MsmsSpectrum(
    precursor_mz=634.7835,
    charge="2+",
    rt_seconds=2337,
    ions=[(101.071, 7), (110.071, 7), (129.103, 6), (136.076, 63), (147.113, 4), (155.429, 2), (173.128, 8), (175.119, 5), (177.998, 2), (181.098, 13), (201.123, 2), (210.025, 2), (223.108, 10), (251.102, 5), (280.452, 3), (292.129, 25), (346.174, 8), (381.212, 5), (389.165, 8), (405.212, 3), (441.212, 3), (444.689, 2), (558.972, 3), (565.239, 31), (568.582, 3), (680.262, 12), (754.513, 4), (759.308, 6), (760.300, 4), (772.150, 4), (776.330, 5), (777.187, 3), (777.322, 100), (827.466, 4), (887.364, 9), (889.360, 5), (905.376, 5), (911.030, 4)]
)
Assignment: LSYQPN[+0.9840]C[+57.0215]TER
Confidence in the match: 99%
Modifications: deamidation on N6 and carbamidomethylation on C7 | Matched intensity: 79% | Cleavages seen: 7 of 9 | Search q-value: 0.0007 | Taxon: Drosophila melanogaster | Order not shown by the fragments: L1-S2, T8-E9
Fragment matches:
immonium Q: 101.07
immonium Y: 136.08
a2: 173.13
y1: 175.12
b2: 201.12
internal-SY-28: 223.11
internal-SY: 251.10
internal-YQ: 292.13
b3-18: 346.17
y6(2+): 389.17
y3: 405.21
y4: 565.24
y5: 680.26
y6-18: 759.31
y6-17: 760.30
y6: 777.32
y7-18: 887.36
y7: 905.38

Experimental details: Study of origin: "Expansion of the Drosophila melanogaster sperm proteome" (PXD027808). Source organism: Drosophila melanogaster. Conditions of this sample: strain: w1118; material: sperm from seminal vesicles; time: 7 days old; medium: cornmeal medium. Protein digestion was performed with trypsin. Mass spectrometer: Q Exactive.